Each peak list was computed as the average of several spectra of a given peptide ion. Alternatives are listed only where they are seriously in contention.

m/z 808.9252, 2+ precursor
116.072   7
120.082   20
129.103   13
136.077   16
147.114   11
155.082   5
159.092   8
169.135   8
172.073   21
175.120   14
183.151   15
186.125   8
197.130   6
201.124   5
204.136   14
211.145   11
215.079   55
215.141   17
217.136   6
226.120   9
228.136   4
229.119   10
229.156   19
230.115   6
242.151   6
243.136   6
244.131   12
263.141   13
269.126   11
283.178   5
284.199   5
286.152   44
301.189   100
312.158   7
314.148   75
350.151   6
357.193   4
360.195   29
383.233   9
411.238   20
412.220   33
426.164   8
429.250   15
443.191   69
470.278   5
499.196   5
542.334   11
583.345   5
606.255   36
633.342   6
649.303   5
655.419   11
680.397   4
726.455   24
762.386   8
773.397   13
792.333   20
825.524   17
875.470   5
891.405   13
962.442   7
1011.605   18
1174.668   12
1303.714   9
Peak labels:
y1 +K	147.114
y2 +G	204.136
y3 +P	301.189
y4 +Q	429.250
y5 +I	542.334
y6 +L	655.419
y7 +A	726.455
y8 +V	825.524
y9 +W	1011.605
y10 +Y	1174.668
y11 +E	1303.714
b2 +(+43.01)-GN	215.079
b3 +V	314.148
b4 +E	443.191
b5 +Y	606.255
b6 +W	792.333
b7 +V	891.405
b8 +A	962.442
y1-H2O	129.103
y2-H2O	186.125
y3-H2O	283.178
y4-H2O	411.238
y4-NH3	412.220
b4-NH3	426.164
a3	286.152
internal PG	155.082
internal VE-CO	201.124
internal QP	226.120
internal VE	229.119
internal IQ	242.151
internal VAL	284.199
internal YW	350.151
internal WVA	357.193
internal WVAL	470.278
Imm-Y	136.077
Imm-W	159.092
Best candidate: (+43.01)-GNVEYWVALIQPGK
Confidence: 0.99
Also possible: none in contention
Modified residues: carbamylation on the N-terminus
Chemical formula: C75H113N19O21
Source protein: Large ribosomal subunit protein uL16 (rplP, P0ADY7)
Protein positions: 87-100
Taxon: Escherichia coli
Order not shown by the fragments: G1-N2

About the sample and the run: Taxon: Escherichia coli. Precursors were fragmented using HCD.